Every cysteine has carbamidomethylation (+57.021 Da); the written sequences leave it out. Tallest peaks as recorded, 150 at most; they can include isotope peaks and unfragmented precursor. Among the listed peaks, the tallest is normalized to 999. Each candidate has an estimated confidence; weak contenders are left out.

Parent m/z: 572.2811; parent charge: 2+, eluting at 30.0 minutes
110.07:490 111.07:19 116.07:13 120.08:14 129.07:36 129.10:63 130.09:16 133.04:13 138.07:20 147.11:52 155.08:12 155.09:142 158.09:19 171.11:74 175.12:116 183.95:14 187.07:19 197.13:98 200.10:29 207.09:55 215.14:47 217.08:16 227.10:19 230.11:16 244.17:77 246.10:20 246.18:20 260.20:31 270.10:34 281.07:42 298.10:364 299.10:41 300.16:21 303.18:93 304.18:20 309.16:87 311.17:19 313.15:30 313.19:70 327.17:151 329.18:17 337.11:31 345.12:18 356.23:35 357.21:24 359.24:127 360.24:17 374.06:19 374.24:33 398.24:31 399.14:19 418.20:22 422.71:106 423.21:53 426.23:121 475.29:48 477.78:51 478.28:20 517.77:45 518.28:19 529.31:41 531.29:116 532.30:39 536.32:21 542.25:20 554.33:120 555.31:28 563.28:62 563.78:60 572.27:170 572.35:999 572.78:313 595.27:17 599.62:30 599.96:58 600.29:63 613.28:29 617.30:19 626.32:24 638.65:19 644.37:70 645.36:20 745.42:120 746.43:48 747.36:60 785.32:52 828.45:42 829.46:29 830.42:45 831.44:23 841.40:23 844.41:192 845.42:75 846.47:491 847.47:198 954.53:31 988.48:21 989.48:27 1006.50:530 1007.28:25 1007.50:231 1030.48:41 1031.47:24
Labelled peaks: imm. H = 110.07, imm. H 13C = 111.07, imm. C(cam) = 133.04, y1-NH3 = 158.09, LG internal = 171.11, y1 = 175.12, DA internal = 187.07, TL-H2O internal = 197.13, TL internal = 215.14, a2 = 270.10, b2 = 298.10, b2 13C = 299.10, DAL internal = 300.16, y3 = 359.24, y3 13C = 360.24, b3 = 399.14, y5 = 531.29, y5 13C = 532.30, p-H2O²⁺ = 563.28, p-H2O²⁺ 13C = 563.78, b5 = 613.28, y6 = 644.37, y7 = 745.42, y7 13C = 746.43, b7 = 785.32, y8-H2O = 828.45, y8-H2O 13C = 829.46, y8 = 846.47, y8 13C = 847.47, y9-H2O = 988.48, y9-NH3 = 989.48, y9 = 1006.50, y9 13C = 1007.50
Peptide matches: {"HCTTLGDALR": "99%"}
Precursor error: -2.3 ppm; Bonds covered: 7 of 9; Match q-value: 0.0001; Protein match: Phospholipid-transporting ATPase IA (ATP8A1, Q9Y2Q0); Protein's organism: Homo sapiens

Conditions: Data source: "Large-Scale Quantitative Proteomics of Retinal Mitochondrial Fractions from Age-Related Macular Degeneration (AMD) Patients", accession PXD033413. The sample analysed here came from Homo sapiens. Sample conditions: material: retinal pigment epithelium, organelle-enriched fraction; clinical group: no AMD (Minnesota Grading System stage 1). Protease used: trypsin. Run on Orbitrap Fusion Lumos.